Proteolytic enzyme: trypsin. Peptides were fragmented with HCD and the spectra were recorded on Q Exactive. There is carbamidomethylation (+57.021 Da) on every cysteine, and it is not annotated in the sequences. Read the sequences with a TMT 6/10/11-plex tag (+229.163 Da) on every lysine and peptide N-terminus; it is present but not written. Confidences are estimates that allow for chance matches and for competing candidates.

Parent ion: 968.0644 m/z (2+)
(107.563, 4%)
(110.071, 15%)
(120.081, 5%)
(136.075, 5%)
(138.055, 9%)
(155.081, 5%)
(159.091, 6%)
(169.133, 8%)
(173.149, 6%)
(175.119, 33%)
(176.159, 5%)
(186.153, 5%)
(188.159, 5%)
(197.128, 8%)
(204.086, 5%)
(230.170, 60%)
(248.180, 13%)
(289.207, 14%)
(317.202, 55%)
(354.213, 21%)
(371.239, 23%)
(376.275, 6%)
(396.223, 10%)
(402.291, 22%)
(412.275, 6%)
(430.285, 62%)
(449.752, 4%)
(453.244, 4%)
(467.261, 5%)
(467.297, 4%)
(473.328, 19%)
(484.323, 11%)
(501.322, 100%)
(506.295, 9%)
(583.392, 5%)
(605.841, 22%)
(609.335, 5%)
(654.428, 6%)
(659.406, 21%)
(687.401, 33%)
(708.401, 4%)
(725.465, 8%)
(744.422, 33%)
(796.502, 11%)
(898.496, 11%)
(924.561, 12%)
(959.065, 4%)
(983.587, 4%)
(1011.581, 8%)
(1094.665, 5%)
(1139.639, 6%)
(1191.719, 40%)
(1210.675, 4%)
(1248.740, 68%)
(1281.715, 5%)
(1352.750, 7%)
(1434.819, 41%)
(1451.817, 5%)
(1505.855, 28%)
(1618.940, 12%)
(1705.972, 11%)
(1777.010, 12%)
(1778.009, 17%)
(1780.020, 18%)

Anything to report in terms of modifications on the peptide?
No reportable modification.

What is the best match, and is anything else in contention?
  SLAWGPGLQAAAVLPVR (0.90)

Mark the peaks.
155.081 internal GP | 159.091 imm. W | 169.133 internal PV-CO | 175.119 y1 | 197.128 internal PV | 230.170 whole tag | 289.207 a1 | 317.202 b1 | 354.213 y3-NH3 | 371.239 y3 | 396.223 internal PGLQ | 402.291 a2 | 412.275 b2-H2O | 430.285 b2 | 467.261 internal PGLQA | 467.297 y4-NH3 | 473.328 a3 | 484.323 y4 | 501.322 b3 | 583.392 y5 | 654.428 y6 | 659.406 a4 | 687.401 b4 | 725.465 y7 | 744.422 b5 | 796.502 y8 | 898.496 b7 | 924.561 y9 | 959.065 precursor-H2O 2+ | 983.587 a8 | 1011.581 b8 | 1094.665 y11 | 1139.639 b9 | 1191.719 y12 | 1210.675 b10 | 1248.740 y13 | 1281.715 b11 | 1352.750 b12 | 1434.819 y14 | 1451.817 b13 | 1505.855 y15 | 1618.940 y16